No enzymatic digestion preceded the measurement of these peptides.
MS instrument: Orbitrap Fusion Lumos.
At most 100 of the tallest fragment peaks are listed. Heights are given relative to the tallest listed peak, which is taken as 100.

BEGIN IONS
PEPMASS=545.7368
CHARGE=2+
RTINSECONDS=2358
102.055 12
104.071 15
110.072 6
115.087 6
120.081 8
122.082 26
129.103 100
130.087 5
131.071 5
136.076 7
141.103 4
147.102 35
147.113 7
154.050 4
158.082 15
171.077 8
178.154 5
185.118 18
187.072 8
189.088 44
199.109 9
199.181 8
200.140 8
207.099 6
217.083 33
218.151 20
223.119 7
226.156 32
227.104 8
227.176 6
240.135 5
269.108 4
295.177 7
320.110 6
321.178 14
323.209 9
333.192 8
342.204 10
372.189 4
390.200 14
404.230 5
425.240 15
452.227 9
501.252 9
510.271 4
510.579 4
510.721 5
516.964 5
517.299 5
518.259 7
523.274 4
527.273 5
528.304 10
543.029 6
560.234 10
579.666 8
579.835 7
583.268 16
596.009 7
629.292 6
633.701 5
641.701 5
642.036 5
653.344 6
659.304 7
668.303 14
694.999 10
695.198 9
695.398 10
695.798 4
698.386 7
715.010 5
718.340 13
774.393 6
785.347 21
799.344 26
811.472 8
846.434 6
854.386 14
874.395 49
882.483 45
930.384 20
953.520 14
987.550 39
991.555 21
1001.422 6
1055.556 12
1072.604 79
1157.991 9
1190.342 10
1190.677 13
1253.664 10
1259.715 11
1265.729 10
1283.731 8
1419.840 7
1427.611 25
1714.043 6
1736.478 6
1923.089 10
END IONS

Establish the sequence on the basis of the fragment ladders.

For precursor m/z 545.7368 and charge 2+: neutral mass 1089.459 Da.

For the y series, read from the C-terminus and start from water plus a proton (19.018):
y 560.234: +541.216 = a stretch of undetermined residues
y 659.304: +99.070 = V
y 874.395: +215.091 = a gap that could be N + T, or Q + S
End of the y ladder to MH+: 216.07 = a gap that could be D + T, or E + S

From the N-terminus, the b series, with one proton (1.007) as its origin:
b2 217.083: +216.076 = a gap that could be C + L/I, or D + T, or E + S
b 668.303: +451.220 = a stretch of undetermined residues
b 799.344: +131.041 = M
b 930.384: +131.040 = M
b 1001.422: +71.038 = A
What remains between the final b ion and the whole peptide (MH+, less water)? 71.03 = A

Joining the ladders at b 668.303 and y 560.234: 137.06 = H

So far the sequence reads {216.076}{215.091}VHMMAA, with masses in place of the unread parts.

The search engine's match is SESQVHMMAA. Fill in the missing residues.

The gap of 216.076 is SE, calculated 216.075.
The gap of 215.091 is SQ, calculated 215.091.
Whole peptide: calculated 1089.458 Da, measured 1089.459.

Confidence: 0.99
Labelled peaks:
102.055,imm(E)
110.072,imm(H)
189.088,a2
217.083,b2
560.234,y5
659.304,y6
668.303,b6
799.344,b7
874.395,y8
930.384,b8
1001.422,b9